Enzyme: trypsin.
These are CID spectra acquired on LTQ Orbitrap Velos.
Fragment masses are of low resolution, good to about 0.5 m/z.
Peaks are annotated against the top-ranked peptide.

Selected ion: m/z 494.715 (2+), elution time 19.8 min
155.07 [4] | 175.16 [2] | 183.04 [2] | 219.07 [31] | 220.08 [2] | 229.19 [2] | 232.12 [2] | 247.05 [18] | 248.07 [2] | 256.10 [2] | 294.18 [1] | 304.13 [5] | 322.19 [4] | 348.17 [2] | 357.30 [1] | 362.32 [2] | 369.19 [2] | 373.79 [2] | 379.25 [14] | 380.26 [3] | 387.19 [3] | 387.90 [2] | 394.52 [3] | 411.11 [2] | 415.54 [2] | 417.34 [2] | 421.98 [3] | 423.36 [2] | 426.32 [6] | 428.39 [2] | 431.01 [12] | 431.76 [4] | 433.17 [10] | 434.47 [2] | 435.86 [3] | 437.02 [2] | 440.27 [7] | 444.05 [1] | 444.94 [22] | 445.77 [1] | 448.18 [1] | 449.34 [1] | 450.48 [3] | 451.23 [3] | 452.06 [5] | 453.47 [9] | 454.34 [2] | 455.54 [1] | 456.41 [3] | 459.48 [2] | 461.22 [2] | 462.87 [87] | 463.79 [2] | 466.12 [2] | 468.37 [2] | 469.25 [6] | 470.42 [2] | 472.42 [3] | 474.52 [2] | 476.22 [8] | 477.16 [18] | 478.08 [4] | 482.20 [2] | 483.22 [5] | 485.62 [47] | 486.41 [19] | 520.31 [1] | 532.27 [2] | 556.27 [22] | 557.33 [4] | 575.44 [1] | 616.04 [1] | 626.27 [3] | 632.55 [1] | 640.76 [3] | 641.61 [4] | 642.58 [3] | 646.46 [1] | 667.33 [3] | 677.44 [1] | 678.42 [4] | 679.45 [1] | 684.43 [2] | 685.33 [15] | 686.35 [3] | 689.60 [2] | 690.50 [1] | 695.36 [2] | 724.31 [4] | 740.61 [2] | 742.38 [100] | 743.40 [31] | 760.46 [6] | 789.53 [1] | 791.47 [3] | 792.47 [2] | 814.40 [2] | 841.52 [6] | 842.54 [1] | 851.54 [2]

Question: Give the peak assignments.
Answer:
175.16	y1
322.19	y2
469.25	y3
556.27	y4
685.33	y5
742.38	y6
247.05	b2
304.13	b3
433.17	b4
451.23	y3-H2O
724.31	y6-H2O
219.07	a2
485.62	p-H2O^2
470.42	y3 13C
557.33	y4 13C
686.35	y5 13C
743.40	y6 13C

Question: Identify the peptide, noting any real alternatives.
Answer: M(ox)VGESM(ox)FR
Match confidence: 99%

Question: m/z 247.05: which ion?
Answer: m/z 247.05 = b2; the first 2 residues (MV), charge 1+.